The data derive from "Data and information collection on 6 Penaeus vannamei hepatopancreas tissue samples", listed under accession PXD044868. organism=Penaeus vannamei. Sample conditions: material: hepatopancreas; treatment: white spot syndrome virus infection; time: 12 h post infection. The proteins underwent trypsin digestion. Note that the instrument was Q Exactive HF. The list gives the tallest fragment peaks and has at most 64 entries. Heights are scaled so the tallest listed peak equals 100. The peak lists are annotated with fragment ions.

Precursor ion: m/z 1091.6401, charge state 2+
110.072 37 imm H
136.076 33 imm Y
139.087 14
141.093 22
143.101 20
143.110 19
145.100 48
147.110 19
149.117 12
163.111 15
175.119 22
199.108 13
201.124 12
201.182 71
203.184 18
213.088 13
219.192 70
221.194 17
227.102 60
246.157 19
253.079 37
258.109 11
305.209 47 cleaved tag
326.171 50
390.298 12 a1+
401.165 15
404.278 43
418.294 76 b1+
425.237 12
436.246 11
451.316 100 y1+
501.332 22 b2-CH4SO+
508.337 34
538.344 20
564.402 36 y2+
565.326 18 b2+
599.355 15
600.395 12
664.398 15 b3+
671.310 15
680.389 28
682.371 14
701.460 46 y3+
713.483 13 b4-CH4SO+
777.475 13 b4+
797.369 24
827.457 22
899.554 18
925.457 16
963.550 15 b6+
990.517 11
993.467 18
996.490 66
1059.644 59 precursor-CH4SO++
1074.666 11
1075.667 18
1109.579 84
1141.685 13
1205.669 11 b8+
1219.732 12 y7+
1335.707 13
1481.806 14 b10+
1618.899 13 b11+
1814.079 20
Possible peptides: {"[iTRAQ8plex]-LM[Oxidation]VLADLEYIHIK[iTRAQ8plex]": "secure"}
Precursor mass error: -1.7 ppm
Share of listed intensity explained: 34%
Bond coverage: 9 of 12
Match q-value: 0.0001
Precursor neutral mass: 2181.266 Da
Stretches of unproven order: A5-D6, L7-E8, Y9-I10